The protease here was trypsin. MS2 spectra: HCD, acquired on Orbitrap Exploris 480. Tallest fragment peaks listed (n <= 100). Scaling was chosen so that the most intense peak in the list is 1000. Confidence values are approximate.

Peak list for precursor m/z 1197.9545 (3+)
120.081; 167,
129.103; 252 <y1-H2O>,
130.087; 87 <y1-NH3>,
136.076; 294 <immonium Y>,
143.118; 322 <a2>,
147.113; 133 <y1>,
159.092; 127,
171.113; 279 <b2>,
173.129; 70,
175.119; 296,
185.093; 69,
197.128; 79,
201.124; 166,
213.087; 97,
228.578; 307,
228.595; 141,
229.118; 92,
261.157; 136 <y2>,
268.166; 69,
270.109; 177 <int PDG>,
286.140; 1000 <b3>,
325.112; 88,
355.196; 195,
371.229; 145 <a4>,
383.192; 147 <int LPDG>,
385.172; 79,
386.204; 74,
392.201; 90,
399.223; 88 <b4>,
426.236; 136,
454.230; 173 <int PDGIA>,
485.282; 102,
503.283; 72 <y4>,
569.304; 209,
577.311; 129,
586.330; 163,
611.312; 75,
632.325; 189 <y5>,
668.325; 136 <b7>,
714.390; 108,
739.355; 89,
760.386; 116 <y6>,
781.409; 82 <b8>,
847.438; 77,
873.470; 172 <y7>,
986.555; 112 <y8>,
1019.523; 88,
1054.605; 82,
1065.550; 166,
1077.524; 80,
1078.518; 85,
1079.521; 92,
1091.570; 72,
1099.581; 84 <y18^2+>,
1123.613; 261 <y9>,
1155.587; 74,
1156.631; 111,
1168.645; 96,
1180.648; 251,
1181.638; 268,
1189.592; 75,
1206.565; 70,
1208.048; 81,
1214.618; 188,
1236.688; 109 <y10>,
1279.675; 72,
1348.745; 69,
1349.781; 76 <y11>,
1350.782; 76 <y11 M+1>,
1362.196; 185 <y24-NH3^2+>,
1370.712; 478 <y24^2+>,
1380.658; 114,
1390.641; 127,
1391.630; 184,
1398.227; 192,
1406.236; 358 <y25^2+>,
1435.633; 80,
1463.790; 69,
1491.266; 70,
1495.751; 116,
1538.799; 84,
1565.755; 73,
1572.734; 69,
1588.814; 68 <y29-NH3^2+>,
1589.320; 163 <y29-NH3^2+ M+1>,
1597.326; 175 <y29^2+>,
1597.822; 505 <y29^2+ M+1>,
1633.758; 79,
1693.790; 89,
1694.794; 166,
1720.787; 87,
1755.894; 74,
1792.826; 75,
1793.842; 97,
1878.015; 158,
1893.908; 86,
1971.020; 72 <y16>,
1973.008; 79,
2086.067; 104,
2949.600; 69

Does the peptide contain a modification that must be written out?
No.

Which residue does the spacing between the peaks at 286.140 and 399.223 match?
The peaks are 113.083 apart, matching leucine or isoleucine (L/I) with residue mass 113.084.

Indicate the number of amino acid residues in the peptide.
33 amino acid residues.

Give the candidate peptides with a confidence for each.
1. GIDLPDGIAPSSASIINSQNEYLIHLLQELENK: 99%

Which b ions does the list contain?
b2, b3, b4, b7 and b8.

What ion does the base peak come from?
Ion: b3. m/z: 286.140. Corresponds to the first 3 residues (GID), charge 1+.

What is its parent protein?
Centrosomal protein of 290 kDa (CEP290, O15078), residues 762 to 794.

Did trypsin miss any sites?
Missed sites: 0.